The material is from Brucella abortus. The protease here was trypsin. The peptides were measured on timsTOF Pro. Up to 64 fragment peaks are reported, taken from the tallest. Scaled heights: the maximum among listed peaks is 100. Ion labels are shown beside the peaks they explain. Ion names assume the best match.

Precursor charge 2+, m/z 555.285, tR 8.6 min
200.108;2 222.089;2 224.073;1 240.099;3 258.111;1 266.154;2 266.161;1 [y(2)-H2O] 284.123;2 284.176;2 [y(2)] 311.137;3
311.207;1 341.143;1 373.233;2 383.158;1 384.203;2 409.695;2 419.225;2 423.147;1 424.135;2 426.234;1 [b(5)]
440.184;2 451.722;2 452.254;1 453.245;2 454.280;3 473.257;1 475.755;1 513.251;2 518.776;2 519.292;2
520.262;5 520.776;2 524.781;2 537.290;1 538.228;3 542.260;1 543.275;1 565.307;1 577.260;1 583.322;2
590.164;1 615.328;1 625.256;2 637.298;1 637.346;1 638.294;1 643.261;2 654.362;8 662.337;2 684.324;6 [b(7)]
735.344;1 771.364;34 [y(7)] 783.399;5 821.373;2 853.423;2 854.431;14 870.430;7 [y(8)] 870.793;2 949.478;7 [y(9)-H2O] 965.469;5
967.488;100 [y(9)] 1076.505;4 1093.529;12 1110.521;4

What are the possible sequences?
AAPVSEEAAHK - 99%
Another precursor seems to contribute: EQAEAEGLHK [z=2] - b(2) (258.111), y(4) (454.280), y(5) (583.322), y(6) (654.362), y(7) (783.399)